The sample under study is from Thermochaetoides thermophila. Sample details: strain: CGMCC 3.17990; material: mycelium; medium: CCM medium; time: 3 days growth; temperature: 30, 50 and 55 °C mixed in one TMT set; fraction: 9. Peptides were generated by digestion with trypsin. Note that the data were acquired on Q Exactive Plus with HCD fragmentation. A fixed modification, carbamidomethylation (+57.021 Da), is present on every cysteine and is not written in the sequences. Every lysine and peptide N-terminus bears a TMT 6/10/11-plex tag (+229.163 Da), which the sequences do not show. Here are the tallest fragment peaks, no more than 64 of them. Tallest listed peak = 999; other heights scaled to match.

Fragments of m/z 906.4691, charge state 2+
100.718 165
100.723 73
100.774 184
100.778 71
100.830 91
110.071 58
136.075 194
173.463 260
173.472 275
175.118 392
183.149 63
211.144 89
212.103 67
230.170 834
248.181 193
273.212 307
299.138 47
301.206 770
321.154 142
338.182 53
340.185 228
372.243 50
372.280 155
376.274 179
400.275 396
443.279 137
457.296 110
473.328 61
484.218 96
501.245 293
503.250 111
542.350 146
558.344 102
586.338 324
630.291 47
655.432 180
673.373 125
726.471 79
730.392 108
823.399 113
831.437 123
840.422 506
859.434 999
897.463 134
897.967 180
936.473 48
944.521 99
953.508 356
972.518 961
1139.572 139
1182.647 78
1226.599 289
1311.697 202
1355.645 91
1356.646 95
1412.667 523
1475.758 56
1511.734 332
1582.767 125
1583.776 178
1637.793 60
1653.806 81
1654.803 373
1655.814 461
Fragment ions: 175.12: y1, 338.18: y2, 501.25: y3, 630.29: y4, 840.42: y6, 953.51: y7, 1139.57: y9, 1226.60: y10, 1355.65: y11, 1412.67: y12, 1511.73: y13, 301.21: b1, 400.28: b2, 457.30: b3, 586.34: b4, 673.37: b5, 730.39: b6, 859.43: b7, 972.52: b8, 1182.65: b10, 1311.70: b11, 321.15: y2-NH3, 484.22: y3-NH3, 823.40: y6-NH3, 936.47: y7-NH3, 273.21: a1, 372.28: a2, 558.34: a4, 831.44: a7, 944.52: a8, 897.46: prec-H2O++, 183.15: int(IP-CO), 211.14: int(IP), 340.19: int(EIP), 503.25: int(PLEY), 136.08: Imm-Y, 230.17: cleaved tag, 897.97: prec-H2O++ 13C, 1356.65: y11 13C
Sequences that fit:
1) AVGESGEIPLEYYR | 99%
Modifications: only the fixed ones
Chemical formula: C79[13C]4H127N18[15N]O26
Explained intensity: 74%
Bond coverage: 12 of 13
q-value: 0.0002
Taxon: Chaetomium thermophilum
Measured neutral mass: 1810.924 Da